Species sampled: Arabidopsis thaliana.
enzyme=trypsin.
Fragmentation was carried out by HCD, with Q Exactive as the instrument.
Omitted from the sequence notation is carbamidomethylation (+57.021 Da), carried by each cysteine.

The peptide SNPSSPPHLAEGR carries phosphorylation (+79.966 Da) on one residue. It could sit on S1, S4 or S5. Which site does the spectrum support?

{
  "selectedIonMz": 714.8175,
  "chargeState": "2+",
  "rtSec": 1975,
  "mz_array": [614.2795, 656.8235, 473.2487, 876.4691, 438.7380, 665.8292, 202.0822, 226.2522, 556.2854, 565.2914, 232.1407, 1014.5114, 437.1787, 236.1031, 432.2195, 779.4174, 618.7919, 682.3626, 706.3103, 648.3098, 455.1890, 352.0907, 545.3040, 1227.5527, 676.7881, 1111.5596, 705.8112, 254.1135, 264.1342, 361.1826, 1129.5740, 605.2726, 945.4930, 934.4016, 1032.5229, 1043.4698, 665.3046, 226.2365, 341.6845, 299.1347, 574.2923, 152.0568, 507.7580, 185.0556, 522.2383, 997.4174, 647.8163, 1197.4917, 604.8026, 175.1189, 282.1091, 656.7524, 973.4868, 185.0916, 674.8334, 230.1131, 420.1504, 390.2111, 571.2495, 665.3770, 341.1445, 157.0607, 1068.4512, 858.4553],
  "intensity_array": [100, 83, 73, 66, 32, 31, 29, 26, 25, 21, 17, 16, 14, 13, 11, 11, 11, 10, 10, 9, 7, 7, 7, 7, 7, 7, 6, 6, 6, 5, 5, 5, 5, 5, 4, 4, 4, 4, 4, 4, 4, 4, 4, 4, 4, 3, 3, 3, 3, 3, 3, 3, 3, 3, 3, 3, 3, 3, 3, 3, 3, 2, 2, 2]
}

site: S5 | peptide: SNPSS(+79.97)PPHLAEGR. S5, not S4, is consistent with y9++ at 522.2383 and y9+ at 1043.4698. Evidence: b2+ at 202.0822, y11++ at 614.2795 and y11+ at 1227.5527. Fits S5. Does not fit S1.

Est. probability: 0.99
Interpreted peaks:
  175.1189 y1+
  185.0556 b2-NH3+
  185.0916 int(PS)
  202.0822 b2+
  232.1407 y2+
  282.1091 b3-NH3+
  299.1347 b3+
  341.6845 y6++
  352.0907 int(PSS(+79.97))
  361.1826 y3+
  390.2111 y7++
  432.2195 y4+
  438.7380 y8++
  455.1890 b5-H3PO4+
  473.2487 y9-H3PO4++
  522.2383 y9++
  545.3040 y5+
  565.2914 y11-H3PO4++
  605.2726 y11-H2O++
  614.2795 y11++
  665.8292 parent-H3PO4++
  682.3626 y6+
  705.8112 parent-H2O++
  706.3103 parent-NH3++
  779.4174 y7+
  858.4553 y8-H2O+
  876.4691 y8+
  945.4930 y9-H3PO4+
  997.4174 b9+
  1032.5229 y10-H3PO4+
  1043.4698 y9+
  1068.4512 b10+
  1129.5740 y11-H3PO4+
  1197.4917 b11+
  1227.5527 y11+